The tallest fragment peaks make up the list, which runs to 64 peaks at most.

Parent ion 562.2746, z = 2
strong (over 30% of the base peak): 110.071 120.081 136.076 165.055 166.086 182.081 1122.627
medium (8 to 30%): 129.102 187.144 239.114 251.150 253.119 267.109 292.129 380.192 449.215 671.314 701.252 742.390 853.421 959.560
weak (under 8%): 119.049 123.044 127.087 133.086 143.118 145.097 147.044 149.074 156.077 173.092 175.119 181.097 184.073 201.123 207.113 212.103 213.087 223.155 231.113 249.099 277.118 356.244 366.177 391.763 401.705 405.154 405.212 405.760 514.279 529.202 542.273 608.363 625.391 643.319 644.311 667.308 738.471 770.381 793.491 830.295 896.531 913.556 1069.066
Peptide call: YQLHEVTAY
P(correct): 0.99
Next best: none found
Precursor error: +0.1 ppm
Explained intensity: 39%
From protein: Vacuolar protein sorting-associated protein 8 homolog (VPS8, Q8N3P4)
Species: Homo sapiens
Neutral mass: 1122.535 Da
Order not shown by the fragments: Y1-Q2
Annotation: {"y1": 182.081, "y2": 253.119, "b2": 292.129, "b3": 405.212, "b4": 542.273, "b5": 671.314, "b6": 770.381, "b7-H2O": 853.421, "a4": 514.279, "a5": 643.319, "a6": 742.390, "internal HEV": 366.177, "internal LHE": 380.192, "imm. H": 110.071, "imm. Y": 136.076}

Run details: The specimen is from Homo sapiens. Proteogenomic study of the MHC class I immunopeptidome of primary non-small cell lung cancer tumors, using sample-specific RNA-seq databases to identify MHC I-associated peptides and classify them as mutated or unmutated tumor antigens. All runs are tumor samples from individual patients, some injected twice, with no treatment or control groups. Recorded for this sample: material: lung tumor tissue; clinical group: non-small cell lung carcinoma; extract: MHC class I immunoprecipitation (W6/32), eluted peptides. Digestion: none; peptides measured without protease treatment. Acquisition instrument: orbitrap.